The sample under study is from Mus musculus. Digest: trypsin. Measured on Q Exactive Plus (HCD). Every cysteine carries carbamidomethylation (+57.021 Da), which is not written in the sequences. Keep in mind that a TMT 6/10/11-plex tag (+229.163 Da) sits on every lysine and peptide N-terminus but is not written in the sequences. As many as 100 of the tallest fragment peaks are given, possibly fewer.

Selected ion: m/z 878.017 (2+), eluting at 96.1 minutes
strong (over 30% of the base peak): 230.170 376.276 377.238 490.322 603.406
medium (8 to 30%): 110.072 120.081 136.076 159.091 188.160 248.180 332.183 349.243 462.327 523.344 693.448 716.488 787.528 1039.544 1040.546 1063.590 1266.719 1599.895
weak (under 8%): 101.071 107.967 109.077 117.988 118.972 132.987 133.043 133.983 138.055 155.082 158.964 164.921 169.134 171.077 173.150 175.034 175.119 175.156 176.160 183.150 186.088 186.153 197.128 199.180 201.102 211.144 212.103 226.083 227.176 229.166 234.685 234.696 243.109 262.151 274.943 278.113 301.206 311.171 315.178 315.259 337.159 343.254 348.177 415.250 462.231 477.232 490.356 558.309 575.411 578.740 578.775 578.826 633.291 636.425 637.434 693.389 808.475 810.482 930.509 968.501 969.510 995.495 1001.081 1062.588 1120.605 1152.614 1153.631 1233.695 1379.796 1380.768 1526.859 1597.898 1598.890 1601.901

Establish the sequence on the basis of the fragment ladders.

Converting the precursor at m/z 878.017 (2+) to neutral mass gives 1754.019 Da.

The y series is read from the C-terminus and starts from water plus a proton (19.018):
y1 376.276: +357.258 = K(+229.16)
y2 523.344: +147.068 = F
y3 636.425: +113.081 = L/I
y4 693.448: +57.023 = G
y5 808.475: +115.027 = D
y6 968.501: +160.026 = C(+57.02)
y7 1039.544: +71.043 = A
From: last y ion; to: whole peptide (MH+); difference: 715.48 = possibly E + K(+229.16), after taking off the terminal +229.16

b series, read from the N-terminus, starting from a proton (1.007):
b1 377.238: +376.231 = F with the terminal +229.16
b2 490.322: +113.084 = L/I
b3 603.406: +113.084 = L/I
b4 716.488: +113.082 = L/I
b5 787.528: +71.040 = A
b7 1062.588: +275.060 = possibly C(+57.02) + D

The peptide matched here is FILLACDGLFK; its mass is calculated as 1754.021 Da. Note that the steps do not separate L from I.

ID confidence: very strong
Labelled peaks: 120.081: imm(F) | 133.043: imm(C(cam)) | 199.180: int(IL-CO) | 227.176: int(IL) | 230.170: intact tag | 349.243: a1 | 376.276: y1 | 377.238: b1 | 462.327: a2 | 490.322: b2 | 523.344: y2 | 575.411: a3 | 603.406: b3 | 636.425: y3 | 693.448: y4 | 716.488: b4 | 787.528: b5 | 808.475: y5 | 968.501: y6 | 1039.544: y7 | 1062.588: b7